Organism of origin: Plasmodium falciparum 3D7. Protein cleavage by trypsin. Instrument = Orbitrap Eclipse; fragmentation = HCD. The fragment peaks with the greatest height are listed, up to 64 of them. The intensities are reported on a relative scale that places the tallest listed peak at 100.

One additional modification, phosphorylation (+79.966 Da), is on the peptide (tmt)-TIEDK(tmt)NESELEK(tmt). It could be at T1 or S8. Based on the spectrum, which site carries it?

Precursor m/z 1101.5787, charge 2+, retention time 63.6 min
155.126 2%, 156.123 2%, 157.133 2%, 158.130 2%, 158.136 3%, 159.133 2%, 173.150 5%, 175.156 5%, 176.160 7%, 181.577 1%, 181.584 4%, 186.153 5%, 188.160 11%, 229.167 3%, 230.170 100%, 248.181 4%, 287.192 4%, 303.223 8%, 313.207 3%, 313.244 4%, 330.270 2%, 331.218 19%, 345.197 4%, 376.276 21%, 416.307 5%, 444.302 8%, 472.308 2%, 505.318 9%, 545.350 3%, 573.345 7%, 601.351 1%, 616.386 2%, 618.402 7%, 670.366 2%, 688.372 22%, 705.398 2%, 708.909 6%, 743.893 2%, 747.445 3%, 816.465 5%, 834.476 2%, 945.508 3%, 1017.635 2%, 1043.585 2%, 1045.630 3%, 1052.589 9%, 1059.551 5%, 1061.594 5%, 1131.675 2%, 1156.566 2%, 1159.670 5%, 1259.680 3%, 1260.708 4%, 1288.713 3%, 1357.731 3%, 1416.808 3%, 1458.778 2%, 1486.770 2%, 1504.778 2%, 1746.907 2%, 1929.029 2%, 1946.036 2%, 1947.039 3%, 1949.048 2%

The modification lies on S8, hence (tmt)-TIEDK(tmt)NES(ph)ELEK(tmt). b1+ at 331.218, b2+ at 444.302 and b4+ at 688.372 can be matched with the modification on S8, but not with it on T1.

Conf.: 0.99
Fragment assignments:
m/z 230.170: tag ion
m/z 303.223: a1+
m/z 331.218: b1+
m/z 376.276: y1+
m/z 416.307: a2+
m/z 444.302: b2+
m/z 472.308: K(tmt)N internal
m/z 505.318: y2+
m/z 545.350: a3+
m/z 573.345: b3+
m/z 601.351: K(tmt)NE internal
m/z 618.402: y3+
m/z 670.366: b4-H2O+
m/z 688.372: b4+
m/z 708.909: y8-H3PO4++
m/z 743.893: b9-H3PO4++
m/z 747.445: y4+
m/z 816.465: y5-H3PO4+
m/z 945.508: y6-H3PO4+
m/z 1017.635: a5+
m/z 1045.630: b5+
m/z 1052.589: parent-H3PO4++
m/z 1059.551: y7-H3PO4+
m/z 1131.675: a6+
m/z 1159.670: b6+
m/z 1288.713: b7+
m/z 1357.731: b8-H3PO4+
m/z 1416.808: y8-H3PO4+
m/z 1486.770: b9-H3PO4+